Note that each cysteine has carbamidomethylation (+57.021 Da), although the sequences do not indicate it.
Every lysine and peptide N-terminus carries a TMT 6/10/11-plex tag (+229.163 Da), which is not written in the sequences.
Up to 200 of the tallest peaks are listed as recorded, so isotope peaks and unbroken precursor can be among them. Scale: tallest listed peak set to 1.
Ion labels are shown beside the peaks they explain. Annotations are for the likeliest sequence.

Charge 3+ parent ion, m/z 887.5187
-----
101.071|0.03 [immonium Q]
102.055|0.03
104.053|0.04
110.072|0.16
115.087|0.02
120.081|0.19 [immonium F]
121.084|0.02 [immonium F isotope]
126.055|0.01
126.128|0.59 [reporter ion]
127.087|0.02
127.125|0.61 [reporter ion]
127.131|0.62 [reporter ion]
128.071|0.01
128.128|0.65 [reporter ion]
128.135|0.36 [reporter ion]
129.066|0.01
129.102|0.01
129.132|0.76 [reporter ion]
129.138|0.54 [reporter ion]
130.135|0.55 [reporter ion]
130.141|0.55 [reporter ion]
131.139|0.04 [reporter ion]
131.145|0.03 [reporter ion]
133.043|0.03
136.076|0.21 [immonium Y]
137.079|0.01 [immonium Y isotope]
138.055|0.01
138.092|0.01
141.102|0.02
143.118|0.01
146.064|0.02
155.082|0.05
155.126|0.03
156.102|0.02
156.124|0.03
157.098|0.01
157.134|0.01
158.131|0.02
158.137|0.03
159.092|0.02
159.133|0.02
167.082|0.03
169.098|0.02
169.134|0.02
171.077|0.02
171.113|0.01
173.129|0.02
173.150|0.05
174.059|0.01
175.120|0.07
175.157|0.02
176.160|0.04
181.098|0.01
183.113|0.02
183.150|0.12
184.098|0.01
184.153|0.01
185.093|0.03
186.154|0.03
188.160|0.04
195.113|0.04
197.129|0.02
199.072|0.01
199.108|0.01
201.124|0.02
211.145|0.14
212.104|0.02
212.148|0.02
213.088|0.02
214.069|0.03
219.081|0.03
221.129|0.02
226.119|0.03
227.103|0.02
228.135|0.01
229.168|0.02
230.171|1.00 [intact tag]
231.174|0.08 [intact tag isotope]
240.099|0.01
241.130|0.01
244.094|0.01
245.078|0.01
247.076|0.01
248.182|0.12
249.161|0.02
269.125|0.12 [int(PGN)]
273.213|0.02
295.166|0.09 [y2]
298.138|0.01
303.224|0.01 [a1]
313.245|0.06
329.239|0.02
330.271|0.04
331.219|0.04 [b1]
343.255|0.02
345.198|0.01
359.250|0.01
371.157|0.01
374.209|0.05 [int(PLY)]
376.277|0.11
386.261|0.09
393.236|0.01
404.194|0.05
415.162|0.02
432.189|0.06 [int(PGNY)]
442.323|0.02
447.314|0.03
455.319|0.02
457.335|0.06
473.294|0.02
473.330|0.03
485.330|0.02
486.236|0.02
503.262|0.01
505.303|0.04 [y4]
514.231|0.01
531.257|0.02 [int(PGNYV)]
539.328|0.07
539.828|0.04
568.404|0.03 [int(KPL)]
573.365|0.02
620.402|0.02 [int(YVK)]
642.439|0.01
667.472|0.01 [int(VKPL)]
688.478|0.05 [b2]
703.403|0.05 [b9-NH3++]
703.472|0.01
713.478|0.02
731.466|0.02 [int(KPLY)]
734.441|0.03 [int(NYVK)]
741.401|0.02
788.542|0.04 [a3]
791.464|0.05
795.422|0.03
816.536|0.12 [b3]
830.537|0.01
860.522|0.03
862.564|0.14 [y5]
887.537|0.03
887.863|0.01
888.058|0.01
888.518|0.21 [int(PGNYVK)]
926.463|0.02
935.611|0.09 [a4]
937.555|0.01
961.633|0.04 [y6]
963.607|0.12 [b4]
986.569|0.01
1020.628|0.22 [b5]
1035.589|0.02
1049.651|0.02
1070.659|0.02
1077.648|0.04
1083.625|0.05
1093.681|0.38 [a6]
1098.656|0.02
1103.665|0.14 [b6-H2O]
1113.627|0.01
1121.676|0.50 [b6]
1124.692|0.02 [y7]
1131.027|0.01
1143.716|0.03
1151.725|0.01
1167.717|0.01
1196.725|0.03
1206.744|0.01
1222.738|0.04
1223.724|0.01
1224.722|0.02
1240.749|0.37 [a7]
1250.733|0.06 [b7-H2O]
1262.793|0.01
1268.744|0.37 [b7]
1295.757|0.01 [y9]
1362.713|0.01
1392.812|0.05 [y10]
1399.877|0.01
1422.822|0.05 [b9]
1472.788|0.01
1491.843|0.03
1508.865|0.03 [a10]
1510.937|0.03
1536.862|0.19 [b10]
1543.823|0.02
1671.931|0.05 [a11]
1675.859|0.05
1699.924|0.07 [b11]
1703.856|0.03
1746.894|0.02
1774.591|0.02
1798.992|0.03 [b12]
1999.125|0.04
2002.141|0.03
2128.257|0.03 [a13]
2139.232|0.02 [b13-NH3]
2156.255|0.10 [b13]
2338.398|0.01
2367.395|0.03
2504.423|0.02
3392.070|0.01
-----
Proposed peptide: TKQFGTFPGNYVKPLYL, probability 99%
Calculated mass: 2659.5346 Da; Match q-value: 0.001; Protein match: Sorbin and SH3 domain-containing protein 1 (SORBS1, Q9BX66); Order not shown by the fragments: P14-L15, Y16-L17

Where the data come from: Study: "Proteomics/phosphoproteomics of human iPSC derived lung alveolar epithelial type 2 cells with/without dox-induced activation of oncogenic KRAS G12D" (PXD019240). Sampled organism(s): Homo sapiens. Experimental condition: strain: iPSC line with NKX2-1 GFP and SFTPC tdTomato reporters; material: iPSC-derived alveolar epithelial type 2 cells; genotype: doxycycline-inducible KRAS G12D in AAVS1; extract: whole proteome; tmt mix: doxycycline vs vehicle. For digestion, trypsin was used. The spectra were recorded on Q Exactive HF-X. Fragments with a clear isotope pattern were recalculated as singly charged ions.